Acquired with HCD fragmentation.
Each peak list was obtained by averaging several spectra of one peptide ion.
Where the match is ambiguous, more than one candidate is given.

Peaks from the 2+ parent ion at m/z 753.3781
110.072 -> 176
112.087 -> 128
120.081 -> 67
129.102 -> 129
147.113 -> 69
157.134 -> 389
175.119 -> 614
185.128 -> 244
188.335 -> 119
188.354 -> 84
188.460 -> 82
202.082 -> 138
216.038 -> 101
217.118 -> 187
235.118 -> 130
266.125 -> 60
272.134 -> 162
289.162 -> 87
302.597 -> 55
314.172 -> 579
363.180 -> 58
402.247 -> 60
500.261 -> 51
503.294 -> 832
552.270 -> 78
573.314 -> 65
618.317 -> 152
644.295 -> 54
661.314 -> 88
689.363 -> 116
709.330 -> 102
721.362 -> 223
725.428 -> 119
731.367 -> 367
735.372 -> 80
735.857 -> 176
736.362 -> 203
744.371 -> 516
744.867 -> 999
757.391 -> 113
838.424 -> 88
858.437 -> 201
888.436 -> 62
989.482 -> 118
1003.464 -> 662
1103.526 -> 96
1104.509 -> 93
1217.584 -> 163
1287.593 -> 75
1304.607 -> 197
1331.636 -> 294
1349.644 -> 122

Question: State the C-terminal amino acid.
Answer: R, arginine.

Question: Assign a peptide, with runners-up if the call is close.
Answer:
1. ALSNNMTRDTLNR - almost certain, 99%

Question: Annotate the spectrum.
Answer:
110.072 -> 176 [?]
112.087 -> 128 [R-NH3 immonium]
120.081 -> 67 [?]
129.102 -> 129 [?]
147.113 -> 69 [?]
157.134 -> 389 [a2+]
175.119 -> 614 [y1+]
185.128 -> 244 [b2+]
188.335 -> 119 [?]
188.354 -> 84 [?]
188.460 -> 82 [?]
202.082 -> 138 [int SN]
216.038 -> 101 [?]
217.118 -> 187 [?]
235.118 -> 130 [?]
266.125 -> 60 [?]
272.134 -> 162 [y2-NH3+]
289.162 -> 87 [y2+]
302.597 -> 55 [?]
314.172 -> 579 [?]
363.180 -> 58 [?]
402.247 -> 60 [y3+]
500.261 -> 51 [?]
503.294 -> 832 [y4+]
552.270 -> 78 [y9-NH3++]
573.314 -> 65 [?]
618.317 -> 152 [y5+]
644.295 -> 54 [?]
661.314 -> 88 [y11++]
689.363 -> 116 [?]
709.330 -> 102 [?]
721.362 -> 223 [?]
725.428 -> 119 [?]
731.367 -> 367 [?]
735.372 -> 80 [?]
735.857 -> 176 [?]
736.362 -> 203 [?]
744.371 -> 516 [precursor-H2O++]
744.867 -> 999 [precursor-NH3++]
757.391 -> 113 [y6-NH3+]
838.424 -> 88 [?]
858.437 -> 201 [y7-NH3+]
888.436 -> 62 [b8+]
989.482 -> 118 [y8-NH3+]
1003.464 -> 662 [b9+]
1103.526 -> 96 [y9-NH3+]
1104.509 -> 93 [b10+]
1217.584 -> 163 [b11+]
1287.593 -> 75 [?]
1304.607 -> 197 [y11-NH3+]
1331.636 -> 294 [b12+]
1349.644 -> 122 [?]

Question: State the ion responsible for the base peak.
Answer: The m/z 744.867 peak is precursor-NH3++, meaning the whole peptide after loss of ammonia.

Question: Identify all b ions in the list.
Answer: b2, b8, b9, b10, b11 and b12.

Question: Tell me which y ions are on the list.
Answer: y1, y2, y3, y4, y5 and y11.